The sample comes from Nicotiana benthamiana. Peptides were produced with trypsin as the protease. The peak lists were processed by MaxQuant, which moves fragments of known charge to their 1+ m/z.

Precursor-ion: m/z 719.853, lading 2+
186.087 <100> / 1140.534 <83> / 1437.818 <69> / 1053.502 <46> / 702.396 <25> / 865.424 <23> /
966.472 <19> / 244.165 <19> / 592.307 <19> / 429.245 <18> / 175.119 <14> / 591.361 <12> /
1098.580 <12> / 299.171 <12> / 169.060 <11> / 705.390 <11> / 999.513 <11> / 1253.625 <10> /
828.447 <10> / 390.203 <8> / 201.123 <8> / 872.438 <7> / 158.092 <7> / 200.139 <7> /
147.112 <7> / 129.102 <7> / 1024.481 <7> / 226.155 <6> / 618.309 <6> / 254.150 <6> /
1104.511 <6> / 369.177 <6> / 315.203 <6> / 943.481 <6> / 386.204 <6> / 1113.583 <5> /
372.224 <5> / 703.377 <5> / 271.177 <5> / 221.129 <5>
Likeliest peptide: ANISSTC[Carbamidomethyl]IYGGAPK [very high]
Chemical formula: C61H99N17O21S; Monoisotopic mass: 1437.6922 Da; Residues whose order the peaks leave open: A1-N2
Peak identities: y1+ = 147.112, y2+ = 244.165, y3+ = 315.203, y4+ = 372.224, y5+ = 429.245, y6+ = 592.307, y7+ = 705.390, y8+ = 865.424, y9+ = 966.472, y10+ = 1053.502, y11+ = 1140.534, y12+ = 1253.625, b2+ = 186.087, b3+ = 299.171, b4+ = 386.204, y1-H2O+ = 129.102, y2-H2O+ = 226.155, y12-H2O++ = 618.309, b2-NH3+ = 169.060, b4-NH3+ = 369.177, a2+ = 158.092, a3+ = 271.177, IS internal = 201.123